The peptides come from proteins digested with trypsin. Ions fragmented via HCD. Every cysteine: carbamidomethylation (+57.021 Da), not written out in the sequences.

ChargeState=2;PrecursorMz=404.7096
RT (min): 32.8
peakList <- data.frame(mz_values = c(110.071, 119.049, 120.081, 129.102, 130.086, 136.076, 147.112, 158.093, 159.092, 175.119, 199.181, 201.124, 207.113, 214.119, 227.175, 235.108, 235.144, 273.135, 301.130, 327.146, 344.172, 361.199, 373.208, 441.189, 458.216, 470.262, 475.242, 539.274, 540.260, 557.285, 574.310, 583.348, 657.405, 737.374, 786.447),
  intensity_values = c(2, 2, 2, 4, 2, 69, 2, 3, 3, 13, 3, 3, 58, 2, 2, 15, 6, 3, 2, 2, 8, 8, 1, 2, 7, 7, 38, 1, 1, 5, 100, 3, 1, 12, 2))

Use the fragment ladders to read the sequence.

Precursor: m/z 404.7096; charge: 2+; neutral mass: 807.405 Da.

From the C-terminus, the y series, with water plus one proton (19.018) as its origin:
y1 175.119: +156.101 = R
y2 361.199: +186.080 = W
y3 475.242: +114.043 = N
y4 574.310: +99.068 = V
y5 737.374: +163.064 = Y
What remains between the final y ion and the whole peptide (MH+)? 71.04 = A

The peptide comes out as AYVNWR, calculated mass 807.403 Da.

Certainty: 99%
Peak identities: 175.119 -> y1; 361.199 -> y2; 475.242 -> y3; 574.310 -> y4; 737.374 -> y5; 235.108 -> b2; 158.093 -> y1-NH3; 344.172 -> y2-NH3; 458.216 -> y3-NH3; 557.285 -> y4-NH3; 207.113 -> a2; 214.119 -> internal VN; 273.135 -> internal NW-CO; 301.130 -> internal NW; 136.076 -> imm Y; 159.092 -> imm W